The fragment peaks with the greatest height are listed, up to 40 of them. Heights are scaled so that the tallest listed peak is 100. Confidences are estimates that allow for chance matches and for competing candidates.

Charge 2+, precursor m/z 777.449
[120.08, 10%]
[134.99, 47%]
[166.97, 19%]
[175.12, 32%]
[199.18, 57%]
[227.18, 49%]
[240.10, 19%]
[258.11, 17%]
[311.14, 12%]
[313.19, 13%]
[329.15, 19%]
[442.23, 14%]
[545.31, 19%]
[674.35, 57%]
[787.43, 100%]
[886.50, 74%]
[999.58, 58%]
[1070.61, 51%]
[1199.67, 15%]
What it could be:
#1 LLEQALVIEEQLR [99%]
Modifications: none | Formula: C69H120N18O22 | Observed mass: 1552.883 Da
What each peak is: 787.43: y6, 886.50: y7, 999.58: y8, 674.35: y5, 199.18: a2, 1070.61: y9, 227.18: b2, 175.12: y1, 240.10: EQ-18 internal, 329.15: EQA internal, 545.31: y4, 258.11: EQ internal, 442.23: LEQA internal, 313.19: QAL internal, 311.14: EQA-18 internal

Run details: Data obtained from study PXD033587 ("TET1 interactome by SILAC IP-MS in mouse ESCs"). The sample comes from Mus musculus. The study asks whether TET1 has catalytic activity-independent functions at bivalent genes in mouse embryonic stem cells by mapping its protein interactome. FLAG-tagged TET1 immunoprecipitates were compared with empty-vector immunoprecipitates by SILAC, in two label-swapped biological replicates. The protein sample was treated with trypsin for digestion. Run on LTQ Orbitrap Velos, fragmented with HCD.